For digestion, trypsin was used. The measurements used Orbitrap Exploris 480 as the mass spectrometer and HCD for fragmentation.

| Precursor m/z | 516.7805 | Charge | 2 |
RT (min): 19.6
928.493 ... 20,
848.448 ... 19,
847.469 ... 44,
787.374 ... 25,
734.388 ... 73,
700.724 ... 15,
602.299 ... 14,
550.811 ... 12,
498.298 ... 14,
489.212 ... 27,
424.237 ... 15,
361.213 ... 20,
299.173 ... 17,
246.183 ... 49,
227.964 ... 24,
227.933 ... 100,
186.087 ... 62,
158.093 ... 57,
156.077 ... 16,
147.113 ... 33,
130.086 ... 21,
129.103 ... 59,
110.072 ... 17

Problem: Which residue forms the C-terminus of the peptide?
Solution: K, that is, lysine.

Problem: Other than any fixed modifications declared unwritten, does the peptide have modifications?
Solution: None to report.

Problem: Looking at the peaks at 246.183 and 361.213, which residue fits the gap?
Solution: That is a gap of 115.030, so it matches aspartate (D) (residue mass 115.027).

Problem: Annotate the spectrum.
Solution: 734.388 = y6, 186.087 = b2, 129.103 = y1-H2O, 158.093 = a2, 246.183 = y2, 847.469 = y7, 147.113 = y1, 489.212 = int. NMKD, 787.374 = b7, 130.086 = y1-NH3, 361.213 = y3, 299.173 = b3, 424.237 = y7^2

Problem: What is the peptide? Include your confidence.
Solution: NAINMKDVK (confidence 99%)

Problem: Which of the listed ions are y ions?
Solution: y1, y2, y3, y6 and y7.

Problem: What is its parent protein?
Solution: Synaptotagmin-1 (Syt1, P46096, Mus musculus), residues 99 to 107 (not unique: other genes encoding it, 1).

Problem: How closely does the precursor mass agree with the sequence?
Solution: Calculated m/z 516.7790 implies an error of +3.0 ppm.

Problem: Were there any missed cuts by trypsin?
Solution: The number of missed sites is 1: after K6.